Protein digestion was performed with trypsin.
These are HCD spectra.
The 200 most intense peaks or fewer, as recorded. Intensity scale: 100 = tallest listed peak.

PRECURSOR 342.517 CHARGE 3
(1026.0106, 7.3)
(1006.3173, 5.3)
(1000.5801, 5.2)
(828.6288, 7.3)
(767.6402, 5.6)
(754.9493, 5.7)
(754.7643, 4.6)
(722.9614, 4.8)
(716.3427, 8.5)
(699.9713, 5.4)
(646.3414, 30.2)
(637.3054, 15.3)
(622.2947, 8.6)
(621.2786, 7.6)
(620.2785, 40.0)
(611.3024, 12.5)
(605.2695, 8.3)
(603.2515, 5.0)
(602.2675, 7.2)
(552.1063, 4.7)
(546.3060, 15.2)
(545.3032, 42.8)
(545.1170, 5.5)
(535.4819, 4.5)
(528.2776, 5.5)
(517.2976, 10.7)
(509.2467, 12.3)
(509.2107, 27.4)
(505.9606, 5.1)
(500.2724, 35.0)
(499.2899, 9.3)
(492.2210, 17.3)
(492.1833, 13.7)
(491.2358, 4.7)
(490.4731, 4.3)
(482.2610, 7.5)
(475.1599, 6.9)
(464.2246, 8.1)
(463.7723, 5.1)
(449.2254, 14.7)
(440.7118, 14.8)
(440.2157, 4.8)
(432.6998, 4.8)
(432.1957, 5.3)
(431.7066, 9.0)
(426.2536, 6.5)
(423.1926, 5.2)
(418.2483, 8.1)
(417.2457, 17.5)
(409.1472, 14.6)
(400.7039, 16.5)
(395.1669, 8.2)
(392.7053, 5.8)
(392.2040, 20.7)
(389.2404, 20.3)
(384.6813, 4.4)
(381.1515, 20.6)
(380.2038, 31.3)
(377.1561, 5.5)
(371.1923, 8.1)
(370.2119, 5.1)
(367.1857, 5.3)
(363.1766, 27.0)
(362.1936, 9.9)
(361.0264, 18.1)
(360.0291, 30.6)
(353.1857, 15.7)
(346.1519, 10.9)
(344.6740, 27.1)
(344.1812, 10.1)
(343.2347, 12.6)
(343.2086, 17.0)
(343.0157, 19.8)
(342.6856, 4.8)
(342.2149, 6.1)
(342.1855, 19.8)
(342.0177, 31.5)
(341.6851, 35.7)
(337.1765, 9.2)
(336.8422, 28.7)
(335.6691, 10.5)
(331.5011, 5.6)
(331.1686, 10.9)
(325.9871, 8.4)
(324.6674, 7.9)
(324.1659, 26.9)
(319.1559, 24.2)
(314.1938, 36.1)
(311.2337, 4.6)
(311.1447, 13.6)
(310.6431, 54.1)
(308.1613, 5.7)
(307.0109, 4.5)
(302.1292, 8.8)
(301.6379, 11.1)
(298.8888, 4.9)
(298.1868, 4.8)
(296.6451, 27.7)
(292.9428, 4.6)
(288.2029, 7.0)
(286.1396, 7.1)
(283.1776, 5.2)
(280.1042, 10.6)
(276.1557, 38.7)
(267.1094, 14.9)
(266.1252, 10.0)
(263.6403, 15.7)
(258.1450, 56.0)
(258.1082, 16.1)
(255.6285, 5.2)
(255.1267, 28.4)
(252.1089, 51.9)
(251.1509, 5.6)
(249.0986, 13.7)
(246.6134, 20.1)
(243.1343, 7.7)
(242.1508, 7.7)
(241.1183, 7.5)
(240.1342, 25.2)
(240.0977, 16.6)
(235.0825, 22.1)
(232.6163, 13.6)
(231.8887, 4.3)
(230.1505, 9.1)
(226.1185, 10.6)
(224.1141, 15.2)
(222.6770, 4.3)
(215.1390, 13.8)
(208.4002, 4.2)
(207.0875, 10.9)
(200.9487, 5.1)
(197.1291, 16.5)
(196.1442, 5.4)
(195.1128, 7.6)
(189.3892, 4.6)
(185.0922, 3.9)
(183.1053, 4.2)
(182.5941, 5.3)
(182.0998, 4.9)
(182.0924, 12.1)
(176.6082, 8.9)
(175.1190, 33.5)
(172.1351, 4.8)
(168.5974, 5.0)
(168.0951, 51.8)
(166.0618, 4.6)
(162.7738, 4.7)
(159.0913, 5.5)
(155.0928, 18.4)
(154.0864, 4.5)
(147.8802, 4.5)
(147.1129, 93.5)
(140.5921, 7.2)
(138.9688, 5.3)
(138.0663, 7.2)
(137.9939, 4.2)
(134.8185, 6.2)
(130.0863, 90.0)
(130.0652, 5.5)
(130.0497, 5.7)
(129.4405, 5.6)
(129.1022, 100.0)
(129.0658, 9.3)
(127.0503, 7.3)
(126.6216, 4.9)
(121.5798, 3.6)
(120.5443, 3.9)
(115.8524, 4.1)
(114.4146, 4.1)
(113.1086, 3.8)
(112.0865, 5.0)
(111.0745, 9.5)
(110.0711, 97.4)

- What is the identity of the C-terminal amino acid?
  Lysine, symbol K.

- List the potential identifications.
  KNHEQLEK, probability 0.99

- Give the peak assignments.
  immonium H: 110.0711
immonium H+i: 111.0745
y1-18: 129.1022
y1-17: 130.0863
y1: 147.1129
b3-17^2: 182.0924
b3-17^2+i: 182.5941
internal LE-28: 215.1390
internal NH-28: 224.1141
b2-17: 226.1185
internal EQ-18: 240.0977
internal QL: 242.1508
internal LE: 243.1343
b4-17^2: 246.6134
internal HE-18: 249.0986
internal NH: 252.1089
b4^2: 255.1267
b4^2+i: 255.6285
internal EQ: 258.1082
y2-18: 258.1450
internal HE: 267.1094
y2: 276.1557
b5-17^2: 310.6431
b5-17^2+i: 311.1447
b5^2: 319.1559
precursor-17^3: 336.8422
precursor-17^3+i: 337.1765
b3-18: 362.1936
b3-17: 363.1766
b6-17^2: 367.1857
internal EQL: 371.1923
internal HEQ-18: 377.1561
b3: 380.2038
internal NHE: 381.1515
y3: 389.2404
y6^2: 392.2040
y6^2+i: 392.7053
internal HEQ: 395.1669
b7-17^2: 431.7066
b7^2: 440.2157
y7-17^2: 440.7118
y7^2: 449.2254
b4-18: 491.2358
b4-17: 492.2210
y4-18: 499.2899
y4-17: 500.2724
internal NHEQ: 509.2107
b4: 509.2467
y4: 517.2976
b5-17: 620.2785
b5-17+i: 621.2786
b5: 637.3054
y5: 646.3414

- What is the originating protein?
  Pericentriolar material 1 protein (PCM1, Q15154), residues 1350 to 1357.